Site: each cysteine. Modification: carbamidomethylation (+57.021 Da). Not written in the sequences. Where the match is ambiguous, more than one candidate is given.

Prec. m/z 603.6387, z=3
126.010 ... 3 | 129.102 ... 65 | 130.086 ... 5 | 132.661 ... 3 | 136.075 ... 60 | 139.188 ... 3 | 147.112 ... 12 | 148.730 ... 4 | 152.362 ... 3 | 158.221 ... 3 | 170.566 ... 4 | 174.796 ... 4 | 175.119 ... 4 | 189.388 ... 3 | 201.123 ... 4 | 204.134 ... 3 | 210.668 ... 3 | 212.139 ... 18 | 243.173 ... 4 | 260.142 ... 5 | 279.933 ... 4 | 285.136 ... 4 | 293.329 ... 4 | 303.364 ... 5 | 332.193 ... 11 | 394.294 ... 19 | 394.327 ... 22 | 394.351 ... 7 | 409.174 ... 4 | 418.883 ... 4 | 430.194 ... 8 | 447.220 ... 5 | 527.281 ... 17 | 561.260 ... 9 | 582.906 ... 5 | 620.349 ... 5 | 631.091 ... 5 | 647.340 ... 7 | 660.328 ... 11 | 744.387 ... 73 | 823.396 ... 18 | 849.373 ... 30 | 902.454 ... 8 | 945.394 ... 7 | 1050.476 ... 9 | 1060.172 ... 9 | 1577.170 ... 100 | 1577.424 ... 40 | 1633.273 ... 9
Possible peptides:
#1 SKVPSSASSAYPTVDGQK [good, 90%]
Modifications: none
Molecular formula: C77H125N21O29
Calculated monoisotopic mass: 1807.8952 Da
Error: -0.5 ppm
Cleavages seen: 6 of 17
Protein's organism: Schistosoma mansoni
Order not fixed by the main ion series: S1-S8, S9-A10, Y11-P12, T13-V14, G16-Q17
Peak identities: 129.10 y1-H2O | 130.09 y1-NH3 | 136.08 Imm-Y | 147.11 y1 | 332.19 y3 | 409.17 internal SSAY | 430.19 y4-NH3 | 447.22 y4 | 647.34 y6 | 744.39 b8 | 823.40 b17-NH3²⁺ | 902.45 b10

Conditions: Sample origin: Schistosoma mansoni. Experimental condition: material: esophageal fragment of adult worm; time: adult, 45 days after mouse infection. The proteins underwent trypsin digestion. Mass spectrometer used: Q Exactive HF.